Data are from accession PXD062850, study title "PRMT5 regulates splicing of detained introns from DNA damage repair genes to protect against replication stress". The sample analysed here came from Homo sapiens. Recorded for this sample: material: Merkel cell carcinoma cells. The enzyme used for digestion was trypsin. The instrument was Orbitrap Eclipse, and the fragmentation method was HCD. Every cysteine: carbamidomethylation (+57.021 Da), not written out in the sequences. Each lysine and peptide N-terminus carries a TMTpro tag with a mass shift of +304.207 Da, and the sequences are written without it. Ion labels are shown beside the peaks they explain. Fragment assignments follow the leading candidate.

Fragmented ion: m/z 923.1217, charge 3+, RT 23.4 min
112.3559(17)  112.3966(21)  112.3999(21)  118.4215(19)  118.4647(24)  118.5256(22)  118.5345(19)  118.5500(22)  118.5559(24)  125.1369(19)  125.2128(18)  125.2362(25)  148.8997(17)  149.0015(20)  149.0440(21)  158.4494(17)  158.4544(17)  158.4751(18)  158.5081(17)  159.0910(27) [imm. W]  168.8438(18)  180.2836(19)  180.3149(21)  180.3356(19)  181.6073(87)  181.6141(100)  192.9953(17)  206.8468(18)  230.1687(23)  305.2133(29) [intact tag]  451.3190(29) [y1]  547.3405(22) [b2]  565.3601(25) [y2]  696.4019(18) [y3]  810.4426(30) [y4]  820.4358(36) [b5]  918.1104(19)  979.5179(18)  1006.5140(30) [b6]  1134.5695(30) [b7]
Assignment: LEESGWQVNNNMNHNMNK
Assignment confidence: 0.90
Modifications: only the fixed ones
Chemical formula: C104[13C]14H185N31[15N]4O37S2
Calculated mass: 2766.3463 Da
Backbone bonds with an ion: 8 of 17
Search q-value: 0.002
Organism: Homo sapiens
Order taken from the database: L1-E2, E3-G5, V8-H14